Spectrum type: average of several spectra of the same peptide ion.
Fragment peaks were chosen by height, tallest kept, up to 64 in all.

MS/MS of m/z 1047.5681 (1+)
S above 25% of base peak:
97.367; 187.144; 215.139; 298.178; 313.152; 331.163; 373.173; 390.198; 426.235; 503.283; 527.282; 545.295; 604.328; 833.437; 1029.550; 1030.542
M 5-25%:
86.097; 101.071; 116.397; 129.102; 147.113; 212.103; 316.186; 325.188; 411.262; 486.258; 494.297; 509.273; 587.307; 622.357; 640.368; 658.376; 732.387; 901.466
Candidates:
1) TLTQTLNEK (prob. 99%)
Calculated mass: 1046.5608 Da; Share of listed intensity explained: 79%; Species: Escherichia coli; Residues whose order the peaks leave open: T1-L2, N7-E8
What each peak is: 86.097: imm. L/I, 101.071: imm. Q, 129.102: y1-H2O, 147.113: y1, 187.144: a2, 215.139: b2, 313.152: internal TQT-H2O, 316.186: b3, 331.163: internal TQT, 390.198: y3, 426.235: b4-H2O, 486.258: y4-NH3, 503.283: y4, 527.282: b5-H2O, 545.295: b5, 587.307: y5-NH3, 604.328: y5, 640.368: b6-H2O, 658.376: b6, 732.387: y6, 833.437: y7, 901.466: b8, 1029.550: precursor-H2O, 1030.542: precursor-NH3

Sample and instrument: The sample analysed here came from Escherichia coli. Precursors were fragmented using HCD.